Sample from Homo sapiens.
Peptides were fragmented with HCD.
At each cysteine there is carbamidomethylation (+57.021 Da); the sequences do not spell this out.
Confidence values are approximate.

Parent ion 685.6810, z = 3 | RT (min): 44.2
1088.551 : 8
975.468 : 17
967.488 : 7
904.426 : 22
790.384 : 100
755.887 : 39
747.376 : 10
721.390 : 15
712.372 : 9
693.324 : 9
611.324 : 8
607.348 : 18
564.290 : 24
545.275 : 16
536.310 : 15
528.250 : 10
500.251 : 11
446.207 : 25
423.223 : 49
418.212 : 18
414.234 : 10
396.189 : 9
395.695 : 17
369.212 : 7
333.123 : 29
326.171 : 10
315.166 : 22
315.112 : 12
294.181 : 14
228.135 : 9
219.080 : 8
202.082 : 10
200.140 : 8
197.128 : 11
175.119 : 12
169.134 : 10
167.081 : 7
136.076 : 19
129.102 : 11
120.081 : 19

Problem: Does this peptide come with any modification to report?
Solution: The answer is no.

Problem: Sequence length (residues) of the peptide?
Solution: Its length is 18 residues.

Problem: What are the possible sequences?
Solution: MSNLVPPVELANPENQFR - near certain

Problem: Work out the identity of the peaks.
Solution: {"y1": 175.119, "y4": 564.290, "y5": 693.324, "y6": 790.384, "y6^2": 395.695, "y7": 904.426, "y8": 975.468, "y9": 1088.551, "y13^2": 755.887, "b2": 219.080, "b3": 333.123, "b4": 446.207, "b5": 545.275, "b9": 967.488, "y13-NH3^2": 747.376, "b3-H2O": 315.112, "b5-NH3": 528.250, "a4": 418.212, "VP-CO internal": 169.134, "VP internal": 197.128, "NL-CO internal": 200.140, "SN internal": 202.082, "NL internal": 228.135, "VPP internal": 294.181, "SNL internal": 315.166, "PVE internal": 326.171, "SNLV internal": 414.234, "PPVE internal": 423.223, "PPVEL internal": 536.310, "PPVELA internal": 607.348, "imm(F)": 120.081}